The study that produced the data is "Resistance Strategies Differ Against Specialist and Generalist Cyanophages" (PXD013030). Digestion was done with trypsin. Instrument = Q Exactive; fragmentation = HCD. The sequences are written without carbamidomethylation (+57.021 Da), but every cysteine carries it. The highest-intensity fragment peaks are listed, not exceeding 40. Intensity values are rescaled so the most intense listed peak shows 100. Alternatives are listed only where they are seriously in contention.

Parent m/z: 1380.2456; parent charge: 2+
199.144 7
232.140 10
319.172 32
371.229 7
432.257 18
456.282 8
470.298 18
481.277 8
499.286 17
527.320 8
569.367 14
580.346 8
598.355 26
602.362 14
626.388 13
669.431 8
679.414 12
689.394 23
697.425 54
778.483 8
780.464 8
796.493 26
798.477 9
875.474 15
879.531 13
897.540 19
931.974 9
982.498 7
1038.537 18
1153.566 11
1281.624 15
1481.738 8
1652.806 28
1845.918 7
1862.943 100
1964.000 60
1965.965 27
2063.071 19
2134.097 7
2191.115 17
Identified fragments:
232.140,y2
319.172,y3
432.257,y4
602.362,y6
689.394,y7
875.474,y8
1038.537,y9
1153.566,y10
1281.624,y11
1481.738,y13
1652.806,y15
1862.943,y17
931.974,y17++
1964.000,y18
982.498,y18++
2063.071,y19
2134.097,y20
2191.115,y21
199.144,b2
456.282,b5
569.367,b6
626.388,b7
697.425,b8
796.493,b9
897.540,b10
1845.918,y17-NH3
679.414,b8-H2O
778.483,b9-H2O
879.531,b10-H2O
669.431,a8
371.229,internal-VTGL
First choice: VVVTGLGAVTPIGNTVQDYWSGLISGR, 0.99
Error: +4.1 ppm | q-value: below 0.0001